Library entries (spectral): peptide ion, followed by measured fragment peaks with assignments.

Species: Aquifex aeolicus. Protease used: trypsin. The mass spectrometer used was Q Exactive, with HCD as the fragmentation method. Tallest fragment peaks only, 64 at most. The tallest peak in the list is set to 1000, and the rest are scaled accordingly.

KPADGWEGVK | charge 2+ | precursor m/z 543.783
[165.138, 45]
[169.097, 58] (int. PA)
[175.119, 41]
[193.098, 26]
[196.145, 50]
[197.129, 133]
[203.115, 28]
[209.128, 49] (b2-17)
[214.155, 106]
[214.539, 30]
[216.098, 30]
[217.081, 49]
[224.140, 28]
[225.123, 34]
[226.155, 63] (b2)
[244.130, 37]
[244.164, 26]
[246.181, 86] (y2)
[260.197, 54]
[264.243, 28]
[268.168, 29]
[276.153, 40]
[279.179, 37] (b3-18)
[284.124, 54] (int. PAD)
[303.202, 168] (y3)
[358.209, 102]
[381.675, 31]
[383.831, 30]
[383.981, 27]
[432.240, 42] (y4)
[440.221, 36]
[479.735, 340] (y9(2+))
[499.230, 58]
[502.307, 42]
[533.787, 39]
[534.778, 164] (p-18(2+))
[535.271, 214] (p-17(2+))
[535.774, 225] (p-17(2+) M+1)
[585.221, 42]
[631.345, 76]
[656.256, 54]
[675.348, 161] (y6)
[713.290, 51]
[725.366, 57]
[728.357, 36]
[746.372, 85]
[771.400, 66]
[784.366, 120] (b7)
[790.373, 222] (y7)
[811.369, 46]
[812.358, 68]
[822.375, 44]
[839.451, 61]
[841.383, 173] (b8)
[842.421, 85]
[847.416, 188]
[861.414, 395] (y8)
[910.517, 31]
[940.448, 148] (b9)
[941.463, 41]
[958.463, 1000] (y9)
[960.482, 78]
[1036.183, 35]
How sure: 99%

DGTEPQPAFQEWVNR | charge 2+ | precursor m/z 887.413
[157.060, 15]
[169.097, 19] (int. PA)
[173.056, 19] (b2)
[175.119, 25] (y1)
[198.124, 77] (int. PQ-28)
[209.090, 16]
[213.087, 30] (int. TE-18)
[226.118, 344] (int. PQ)
[228.098, 25]
[231.098, 14] (int. TE)
[238.082, 44]
[246.109, 23] (a3)
[256.093, 128] (b3-18)
[274.103, 94] (b3)
[289.162, 63] (y2)
[293.114, 18]
[298.102, 10]
[316.165, 16] (int. PAF)
[337.150, 28]
[341.145, 17]
[357.140, 23]
[359.120, 15]
[385.135, 145] (b4-18)
[385.181, 12]
[388.229, 47] (y3)
[403.143, 52] (b4)
[482.186, 20] (b5-18)
[517.222, 11]
[573.788, 124] (y9(2+))
[574.302, 107] (y4)
[575.316, 13]
[591.814, 28]
[592.234, 16]
[600.265, 15] (a6)
[610.247, 26] (b6-18)
[628.259, 42] (b6)
[628.816, 29] (y10-18(2+))
[668.827, 27]
[669.339, 22] (int. PQPAFQ)
[677.832, 42] (y11-17(2+))
[686.341, 103] (y11(2+))
[703.355, 44] (y5)
[798.386, 15]
[831.415, 67] (y6)
[926.411, 12]
[978.479, 107] (y7)
[1049.516, 37] (y8)
[1128.557, 13] (y9-18)
[1129.548, 37] (y9-17)
[1146.569, 1000] (y9)
[1257.609, 32] (y10-17)
[1274.625, 43] (y10)
[1354.641, 21] (y11-17)
[1355.674, 16]
[1371.683, 391] (y11)
[1372.020, 20]
[1501.724, 15]
How sure: 99%